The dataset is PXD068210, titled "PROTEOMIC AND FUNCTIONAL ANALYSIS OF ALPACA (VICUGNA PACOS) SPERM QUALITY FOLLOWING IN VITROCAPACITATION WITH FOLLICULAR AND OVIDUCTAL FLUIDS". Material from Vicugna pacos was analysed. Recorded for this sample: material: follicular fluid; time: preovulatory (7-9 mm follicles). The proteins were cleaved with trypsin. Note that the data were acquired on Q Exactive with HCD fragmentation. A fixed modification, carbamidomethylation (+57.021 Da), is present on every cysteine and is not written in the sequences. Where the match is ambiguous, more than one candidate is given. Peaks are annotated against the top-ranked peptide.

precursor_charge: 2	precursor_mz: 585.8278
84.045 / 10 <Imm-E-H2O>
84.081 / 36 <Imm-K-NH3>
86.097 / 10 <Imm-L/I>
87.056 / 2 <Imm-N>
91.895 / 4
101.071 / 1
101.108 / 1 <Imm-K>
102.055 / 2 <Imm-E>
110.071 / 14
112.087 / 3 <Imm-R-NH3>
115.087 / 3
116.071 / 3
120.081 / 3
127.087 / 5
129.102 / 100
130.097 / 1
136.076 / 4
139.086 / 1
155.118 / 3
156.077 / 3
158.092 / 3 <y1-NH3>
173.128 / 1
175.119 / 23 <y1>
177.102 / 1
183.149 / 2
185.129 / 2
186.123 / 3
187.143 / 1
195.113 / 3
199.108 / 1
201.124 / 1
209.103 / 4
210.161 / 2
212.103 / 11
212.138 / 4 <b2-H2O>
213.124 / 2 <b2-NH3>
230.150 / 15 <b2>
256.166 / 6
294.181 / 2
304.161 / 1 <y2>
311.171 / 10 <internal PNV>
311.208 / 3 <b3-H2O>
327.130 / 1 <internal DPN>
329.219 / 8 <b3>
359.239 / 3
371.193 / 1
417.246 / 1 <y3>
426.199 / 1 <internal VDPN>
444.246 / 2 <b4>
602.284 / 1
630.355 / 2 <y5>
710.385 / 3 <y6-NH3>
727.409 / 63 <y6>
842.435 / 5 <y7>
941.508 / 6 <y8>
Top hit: TKVDPNVIER
Assignment confidence: 99%
Modified residues: none
Formula: C50H87N15O17
Calculated mass: 1169.6404 Da
Explained intensity: 53%
Bonds covered: 7 of 9
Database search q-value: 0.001
Taxon: Vicugna pacos
Neutral mass: 1169.641 Da
Stretches of unproven order: T1-K2, N6-V7